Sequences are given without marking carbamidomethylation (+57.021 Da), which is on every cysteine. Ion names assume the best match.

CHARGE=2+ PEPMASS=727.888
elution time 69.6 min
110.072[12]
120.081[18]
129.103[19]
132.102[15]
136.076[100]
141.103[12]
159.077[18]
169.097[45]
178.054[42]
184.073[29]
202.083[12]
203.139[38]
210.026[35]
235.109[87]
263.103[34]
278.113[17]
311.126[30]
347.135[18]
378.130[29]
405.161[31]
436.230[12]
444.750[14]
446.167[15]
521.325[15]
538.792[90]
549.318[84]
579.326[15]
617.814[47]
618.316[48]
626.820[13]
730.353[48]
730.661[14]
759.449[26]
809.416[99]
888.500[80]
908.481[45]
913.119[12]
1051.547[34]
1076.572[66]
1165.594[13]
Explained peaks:
132.102	y1 +L
203.139	y2 +A
436.230	b4
549.318	b5 +L
759.449	b7 +PL
888.500	b8 +E
444.750	b8^2
1051.547	b9 +Y
1165.594	b10 +N
626.820	b11^2 +S
617.814	b11-H2O^2
159.077	internal SA
184.073	internal NS-H2O
202.083	internal NS
278.113	internal YN
110.072	imm. H
136.076	imm. Y
618.316	b11-H2O^2+i
Leading candidate: ALNHLPLEYNSAL 0.99
Share of listed intensity explained: 43%
Bonds covered: 8 of 12
Protein match: Complement component C6 (C6, P13671)
Protein's organism: Homo sapiens
Observed mass: 1453.761 Da
Cleavage: one end was not made by the enzyme

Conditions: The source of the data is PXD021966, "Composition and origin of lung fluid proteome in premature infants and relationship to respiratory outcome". The sample originates from Homo sapiens. Sample conditions: material: tracheal aspirate; clinical group: intubated premature infant with lung injury. Protein cleavage by trypsin. Measured on Q Exactive (HCD).